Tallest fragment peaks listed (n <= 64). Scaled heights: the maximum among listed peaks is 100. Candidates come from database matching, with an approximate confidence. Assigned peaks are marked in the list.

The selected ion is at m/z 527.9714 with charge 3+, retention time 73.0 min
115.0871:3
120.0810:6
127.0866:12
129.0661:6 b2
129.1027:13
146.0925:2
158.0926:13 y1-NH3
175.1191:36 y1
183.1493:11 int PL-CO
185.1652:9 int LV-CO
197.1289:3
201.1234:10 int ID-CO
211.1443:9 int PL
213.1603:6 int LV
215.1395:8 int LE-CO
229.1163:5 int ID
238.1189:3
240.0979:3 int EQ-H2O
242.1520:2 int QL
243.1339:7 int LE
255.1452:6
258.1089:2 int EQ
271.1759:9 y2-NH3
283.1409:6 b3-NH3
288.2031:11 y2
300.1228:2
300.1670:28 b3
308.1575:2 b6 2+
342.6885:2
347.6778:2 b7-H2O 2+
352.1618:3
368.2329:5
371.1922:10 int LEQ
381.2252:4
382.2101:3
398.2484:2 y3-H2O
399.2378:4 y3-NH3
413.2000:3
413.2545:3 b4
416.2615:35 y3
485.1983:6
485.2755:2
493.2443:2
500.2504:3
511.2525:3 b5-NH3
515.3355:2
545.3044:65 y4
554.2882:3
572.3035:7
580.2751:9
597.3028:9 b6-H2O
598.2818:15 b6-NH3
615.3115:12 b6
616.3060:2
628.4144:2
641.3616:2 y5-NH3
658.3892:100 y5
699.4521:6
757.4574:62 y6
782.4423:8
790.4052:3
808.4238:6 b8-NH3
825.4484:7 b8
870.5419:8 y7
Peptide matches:
1) AGK[Carbamyl]IDSPLVLEQLR (likely)
2) [Carbamyl]-AGKIDSPLVLEQLR (unlikely)
Localization is not certain.
Precursor neutral mass: 1580.892 Da

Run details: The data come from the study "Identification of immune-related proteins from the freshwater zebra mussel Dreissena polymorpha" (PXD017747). This sample is of Dreissena polymorpha origin. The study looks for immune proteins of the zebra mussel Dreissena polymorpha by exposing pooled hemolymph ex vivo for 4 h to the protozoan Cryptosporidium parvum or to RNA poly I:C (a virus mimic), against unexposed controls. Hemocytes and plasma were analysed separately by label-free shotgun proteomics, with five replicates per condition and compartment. The digest was prepared with trypsin. Tandem mass spectra were obtained on Q Exactive HF.